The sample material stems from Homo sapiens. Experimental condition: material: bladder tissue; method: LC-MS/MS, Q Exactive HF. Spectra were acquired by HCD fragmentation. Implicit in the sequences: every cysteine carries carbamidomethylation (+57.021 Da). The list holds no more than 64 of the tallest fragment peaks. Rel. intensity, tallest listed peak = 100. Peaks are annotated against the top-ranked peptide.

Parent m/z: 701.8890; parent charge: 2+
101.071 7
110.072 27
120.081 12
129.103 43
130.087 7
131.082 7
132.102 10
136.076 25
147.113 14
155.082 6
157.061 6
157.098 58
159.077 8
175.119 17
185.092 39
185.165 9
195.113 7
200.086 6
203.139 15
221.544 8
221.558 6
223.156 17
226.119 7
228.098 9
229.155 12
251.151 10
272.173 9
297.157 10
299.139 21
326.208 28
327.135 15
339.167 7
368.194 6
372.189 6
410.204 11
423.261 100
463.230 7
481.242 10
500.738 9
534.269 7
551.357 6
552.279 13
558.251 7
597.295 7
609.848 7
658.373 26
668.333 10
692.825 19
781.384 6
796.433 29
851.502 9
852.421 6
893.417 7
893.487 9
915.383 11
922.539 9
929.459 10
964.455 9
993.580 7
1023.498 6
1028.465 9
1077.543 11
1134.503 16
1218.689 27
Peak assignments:
- y4, 423.261
- a2, 157.098
- b2, 185.092
- y3, 326.208
- y14, 1218.689
- y15^2, 658.373
- b7, 552.279
- y2, 229.155
- b5, 410.204
- y1, 132.102
- internal-PGAA, 297.157
- b6, 481.242
- y9, 851.502
- y10, 922.539
- internal-AS, 159.077
- y14^2, 609.848
- y11, 993.580
- internal-PP, 195.113
- b7-H2O, 534.269
- internal-PGA, 226.119
- b6-H2O, 463.230
- b4, 339.167
- internal-AS-CO, 131.082
- internal-PG, 155.082
- b11, 852.421
- internal-PGAAA, 368.194
- b10, 781.384
- y5, 551.357
Sequence: SPPGAAASAAAKPPPL [99%]
Chemical formula: C63H103N17O19
Cleavages seen: 12 of 15
Source protein: Interferon regulatory factor 2-binding protein 2 (IRF2BP2, Q7Z5L9)
Residues: 71-86
Protein's organism: Homo sapiens
Precursor neutral mass: 1401.763 Da
Order taken from the database: P3-G4, S8-A10